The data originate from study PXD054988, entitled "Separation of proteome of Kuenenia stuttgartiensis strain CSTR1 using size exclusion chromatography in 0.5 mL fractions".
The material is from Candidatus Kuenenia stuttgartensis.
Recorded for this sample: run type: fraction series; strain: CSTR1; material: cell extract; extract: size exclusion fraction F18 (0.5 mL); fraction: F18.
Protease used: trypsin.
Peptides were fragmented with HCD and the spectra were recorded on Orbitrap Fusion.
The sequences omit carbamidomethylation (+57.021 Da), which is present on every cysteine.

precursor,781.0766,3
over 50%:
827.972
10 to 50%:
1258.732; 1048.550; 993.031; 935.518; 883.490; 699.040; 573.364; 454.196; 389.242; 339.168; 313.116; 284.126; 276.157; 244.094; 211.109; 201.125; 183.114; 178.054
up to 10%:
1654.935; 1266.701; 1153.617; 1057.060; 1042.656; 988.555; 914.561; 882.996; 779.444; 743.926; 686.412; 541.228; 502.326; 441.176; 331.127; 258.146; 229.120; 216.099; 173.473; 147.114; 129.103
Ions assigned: {"y1 +K": 147.11, "y2 +E": 276.16, "y3 +I": 389.24, "y4 +L": 502.33, "y5 +A": 573.36, "y8 +DLL": 914.56, "y9 +K": 1042.66, "y11 +SE": 1258.73, "y12²⁺ +I": 686.41, "y13²⁺ +D": 743.93, "y14²⁺ +A": 779.44, "y15 +P": 1654.94, "y15²⁺": 827.97, "y17²⁺ +SQ": 935.52, "y18²⁺ +D": 993.03, "y19²⁺ +Q": 1057.06, "b2 +EV": 229.12, "y1-H2O": 129.10, "y2-H2O": 258.15, "y16-H2O²⁺": 883.00, "y16-NH3²⁺": 883.49, "y19-NH3²⁺": 1048.55, "b2-H2O": 211.11, "b3-H2O": 339.17, "b4-H2O": 454.20, "b5-H2O": 541.23, "a2": 201.13, "SQ internal": 216.10, "QD internal": 244.09, "PAD internal": 284.13, "QDS-H2O internal": 313.12, "QDS internal": 331.13}
Hits:
1. EVQDSQPADISEKDLLALIEK - confident
Modifications: none
Formula: C101H169N25O38
Monoisotopic mass: 2340.2060 Da
Backbone bonds with an ion: 15 of 20
Protein: Bifunctional protein FolD (folD, Q1Q648)
Protein positions: 65-85
Protein's organism: Kuenenia stuttgartiensis